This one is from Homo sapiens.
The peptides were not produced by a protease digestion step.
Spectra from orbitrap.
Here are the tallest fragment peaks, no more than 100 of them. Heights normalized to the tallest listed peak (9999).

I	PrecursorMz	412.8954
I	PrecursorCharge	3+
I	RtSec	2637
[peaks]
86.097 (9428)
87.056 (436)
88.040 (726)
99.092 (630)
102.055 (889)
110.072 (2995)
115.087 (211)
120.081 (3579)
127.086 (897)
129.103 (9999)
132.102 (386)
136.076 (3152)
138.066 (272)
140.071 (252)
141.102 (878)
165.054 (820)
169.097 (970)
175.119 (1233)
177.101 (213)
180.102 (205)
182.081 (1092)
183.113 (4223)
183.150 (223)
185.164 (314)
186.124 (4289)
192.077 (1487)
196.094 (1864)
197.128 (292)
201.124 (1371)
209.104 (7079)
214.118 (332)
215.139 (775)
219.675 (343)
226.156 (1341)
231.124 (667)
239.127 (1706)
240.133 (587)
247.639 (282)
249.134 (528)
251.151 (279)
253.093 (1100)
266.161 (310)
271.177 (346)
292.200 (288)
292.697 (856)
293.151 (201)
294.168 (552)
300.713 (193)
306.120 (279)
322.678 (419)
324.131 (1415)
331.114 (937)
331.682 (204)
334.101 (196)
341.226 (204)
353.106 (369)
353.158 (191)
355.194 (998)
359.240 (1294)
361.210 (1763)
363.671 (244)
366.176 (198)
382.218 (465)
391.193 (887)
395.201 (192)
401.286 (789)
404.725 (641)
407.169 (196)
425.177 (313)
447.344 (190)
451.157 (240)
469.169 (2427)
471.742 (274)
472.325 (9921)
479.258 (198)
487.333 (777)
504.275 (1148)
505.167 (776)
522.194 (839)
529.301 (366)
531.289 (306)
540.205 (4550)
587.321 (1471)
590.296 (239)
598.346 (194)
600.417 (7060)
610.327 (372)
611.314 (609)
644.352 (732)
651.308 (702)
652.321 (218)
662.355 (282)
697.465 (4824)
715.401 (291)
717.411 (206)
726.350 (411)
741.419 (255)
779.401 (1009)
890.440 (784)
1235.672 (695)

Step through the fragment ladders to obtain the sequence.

With a charge of 3+, the precursor at m/z 412.8954 amounts to 1235.664 Da as a neutral molecule.

Stepping through the y ions from the C-terminus, beginning from water plus a proton (19.018):
y1 132.102: +113.084 = L/I
y3 401.286: +269.184 = a gap (could be L/I + R, in either order)
y4 472.325: +71.039 = A
y5 600.417: +128.092 = K
y6 697.465: +97.048 = P
From the final y ion to the full peptide (MH+): 539.21 = an unresolved gap

Series: b; read from: N-terminus; start: a proton (1.007):
b2 209.104: +208.097 = a gap (could be A + H, in either order)
b3 324.131: +115.027 = D
b4 425.177: +101.046 = T
b5 540.205: +115.028 = D

The steps fix [208.097 Da]DTDPKA[269.184 Da]L, where a mass stands for residues that they leave open. Read L as L or I.

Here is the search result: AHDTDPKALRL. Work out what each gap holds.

AH weighs 208.096, for the gap of 208.097.
LR weighs 269.185, for the gap of 269.184.
Whole peptide: calculated 1235.662 Da, measured 1235.664.

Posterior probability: 0.99
Peak annotations: y1 132.10 | y3 401.29 | y4 472.33 | y5 600.42 | y5++ 300.71 | y6 697.47 | b2 209.10 | b3 324.13 | b4 425.18 | b5 540.21 | y2-NH3 271.18 | y5-NH3++ 292.20 | b3-H2O 306.12 | b4-H2O 407.17 | b5-H2O 522.19 | internal-PK 226.16 | internal-HD 253.09 | internal-HDTD 469.17 | imm L/I 86.10 | imm D 88.04 | imm H 110.07